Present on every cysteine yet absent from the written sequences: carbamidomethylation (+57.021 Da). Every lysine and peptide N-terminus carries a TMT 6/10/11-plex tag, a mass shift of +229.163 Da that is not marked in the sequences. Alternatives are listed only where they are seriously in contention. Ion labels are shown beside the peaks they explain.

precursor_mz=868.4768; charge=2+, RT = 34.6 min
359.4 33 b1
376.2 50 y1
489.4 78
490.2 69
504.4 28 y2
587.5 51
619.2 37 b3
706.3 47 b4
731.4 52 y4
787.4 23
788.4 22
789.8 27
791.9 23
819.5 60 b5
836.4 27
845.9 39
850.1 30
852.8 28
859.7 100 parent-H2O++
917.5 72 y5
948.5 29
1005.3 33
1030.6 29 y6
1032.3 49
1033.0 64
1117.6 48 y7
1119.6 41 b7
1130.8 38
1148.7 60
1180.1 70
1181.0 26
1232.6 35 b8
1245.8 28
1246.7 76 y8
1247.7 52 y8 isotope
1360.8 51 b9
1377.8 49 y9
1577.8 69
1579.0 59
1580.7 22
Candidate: EMESIWNLQK (99%)
PTMs: only the fixed ones
Theoretical neutral mass: 1734.9380 Da
Precursor mass error: +0.6 ppm
Cleavages seen: 9 of 9
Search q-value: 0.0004
Observed mass: 1734.939 Da
Residues whose order the peaks leave open: none

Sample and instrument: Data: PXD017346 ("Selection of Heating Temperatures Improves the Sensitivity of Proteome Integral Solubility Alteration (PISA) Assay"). Derived from Homo sapiens. Digestion of the proteins employed trypsin. Instrument: Orbitrap Fusion; fragmentation: CID. Expect fragment mass errors of up to 0.5 m/z.